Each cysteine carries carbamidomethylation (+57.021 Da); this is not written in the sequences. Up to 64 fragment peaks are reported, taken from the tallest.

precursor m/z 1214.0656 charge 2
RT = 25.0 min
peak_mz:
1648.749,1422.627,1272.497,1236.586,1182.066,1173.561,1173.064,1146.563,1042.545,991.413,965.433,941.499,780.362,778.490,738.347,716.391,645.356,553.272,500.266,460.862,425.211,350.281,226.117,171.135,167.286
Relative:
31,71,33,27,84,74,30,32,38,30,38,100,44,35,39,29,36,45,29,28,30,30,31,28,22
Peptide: [Acetyl]-SDRELHGQCM[Oxidation]ITPQAQQEIK (unlikely, 30%)
Assignments:
425.211 → int(PQAQ)
500.266 → y4-NH3
553.272 → int(PQAQQ)
645.356 → y5
716.391 → y6
780.362 → b6
941.499 → y8
965.433 → b8
1042.545 → y9
1182.066 → precursor-CH4SO(2+)
1272.497 → b10
1422.627 → b12-CH4SO

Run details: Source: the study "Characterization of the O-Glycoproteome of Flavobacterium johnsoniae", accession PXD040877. This one is from Flavobacterium johnsoniae UW101. Cells fractionated into membrane, soluble and culture fluid; SDS-PAGE, 12 gel bands excised, in-gel trypsin digestion; label-free LC-MS/MS on Orbitrap Fusion Lumos. Sample conditions: strain: UW101; material: soluble fraction; extract: SDS-PAGE gel bands, trypsin digest. Digestion protease: trypsin. Spectra were acquired on Orbitrap Fusion Lumos.